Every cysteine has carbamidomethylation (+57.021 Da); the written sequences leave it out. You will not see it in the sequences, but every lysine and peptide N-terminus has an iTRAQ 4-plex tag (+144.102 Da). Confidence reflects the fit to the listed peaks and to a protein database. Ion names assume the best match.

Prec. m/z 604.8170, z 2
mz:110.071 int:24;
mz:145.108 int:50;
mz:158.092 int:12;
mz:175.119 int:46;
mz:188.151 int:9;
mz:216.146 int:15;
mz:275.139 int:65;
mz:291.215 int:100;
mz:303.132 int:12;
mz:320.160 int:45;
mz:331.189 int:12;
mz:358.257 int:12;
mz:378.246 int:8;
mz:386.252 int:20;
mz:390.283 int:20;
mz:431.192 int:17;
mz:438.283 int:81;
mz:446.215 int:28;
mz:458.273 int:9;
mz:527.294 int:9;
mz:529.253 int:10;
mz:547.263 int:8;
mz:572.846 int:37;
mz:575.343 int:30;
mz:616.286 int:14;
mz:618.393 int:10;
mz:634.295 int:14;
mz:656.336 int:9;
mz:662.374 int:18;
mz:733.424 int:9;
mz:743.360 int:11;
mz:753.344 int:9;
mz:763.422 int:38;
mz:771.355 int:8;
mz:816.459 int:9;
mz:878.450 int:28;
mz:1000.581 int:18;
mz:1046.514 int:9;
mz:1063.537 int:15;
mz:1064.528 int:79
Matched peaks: 291.215 y1 +K | 438.283 y2 +F | 575.343 y3 +H | 662.374 y4 +S | 763.422 y5 +T | 878.450 y6 +D | 331.189 b1 +W | 446.215 b2 +D | 547.263 b3 +T | 634.295 b4 +S | 771.355 b5 +H | 529.253 b3-H2O | 616.286 b4-H2O | 753.344 b5-H2O | 743.360 a5 | 110.071 immonium H | 145.108 whole tag
Assignment: WDTSHFK [high, 99%]
PTMs: only the fixed ones
Formula: C51[13C]6H81N13[15N]2O14
Calculated mass: 1207.6229 Da
Precursor error: -2.9 ppm
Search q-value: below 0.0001
Taxon: Mus musculus
Observed mass: 1207.619 Da
Order taken from the database: none

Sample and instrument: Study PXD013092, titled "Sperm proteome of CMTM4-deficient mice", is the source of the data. Sample from Mus musculus. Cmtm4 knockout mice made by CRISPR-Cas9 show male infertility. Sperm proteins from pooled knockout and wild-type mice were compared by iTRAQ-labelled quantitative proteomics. Sample details: material: sperm; itraq mix: Cmtm4 knockout and wild type. Protease for the digest: trypsin. Instrument: Q Exactive.